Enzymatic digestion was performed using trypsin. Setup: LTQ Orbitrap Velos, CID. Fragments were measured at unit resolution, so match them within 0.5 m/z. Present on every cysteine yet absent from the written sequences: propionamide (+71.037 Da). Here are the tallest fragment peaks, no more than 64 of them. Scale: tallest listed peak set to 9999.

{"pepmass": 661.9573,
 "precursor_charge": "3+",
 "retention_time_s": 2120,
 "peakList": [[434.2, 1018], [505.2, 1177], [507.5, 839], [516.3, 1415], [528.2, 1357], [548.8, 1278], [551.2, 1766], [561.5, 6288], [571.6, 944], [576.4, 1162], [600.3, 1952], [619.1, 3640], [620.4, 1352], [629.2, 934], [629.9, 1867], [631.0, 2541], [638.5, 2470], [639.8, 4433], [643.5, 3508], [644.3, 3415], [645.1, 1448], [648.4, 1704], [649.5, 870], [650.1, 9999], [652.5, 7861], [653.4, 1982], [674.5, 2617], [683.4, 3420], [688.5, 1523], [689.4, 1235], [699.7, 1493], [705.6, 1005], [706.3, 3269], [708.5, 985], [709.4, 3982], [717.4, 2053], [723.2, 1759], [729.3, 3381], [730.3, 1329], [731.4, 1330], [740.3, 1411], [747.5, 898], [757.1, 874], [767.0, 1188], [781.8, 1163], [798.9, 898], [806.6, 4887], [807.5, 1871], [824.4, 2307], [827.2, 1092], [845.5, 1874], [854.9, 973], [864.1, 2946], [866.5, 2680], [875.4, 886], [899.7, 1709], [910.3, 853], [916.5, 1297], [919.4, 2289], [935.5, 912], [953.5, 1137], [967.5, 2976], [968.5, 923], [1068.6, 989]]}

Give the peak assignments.
652.5 is y5, 639.8 is y11^2, 709.4 is y6, 619.1 is b6, 683.4 is y12^2, 706.3 is b7, 638.5 is b12^2, 824.4 is y7, 919.4 is b17^2, 717.4 is b14^2, 653.4 is y5+i, 551.2 is y4, 516.3 is b10^2, 740.3 is y13^2, 916.5 is b9, 505.2 is b5, 953.5 is y8, 434.2 is b4, 854.9 is b16^2, 875.4 is y16^2

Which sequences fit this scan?
SM(+15.99)AQANSPLDEDGTFQEK
Reliability: 99%

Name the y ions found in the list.
y4, y5, y6, y7, y8, y11, y12, y13 and y16.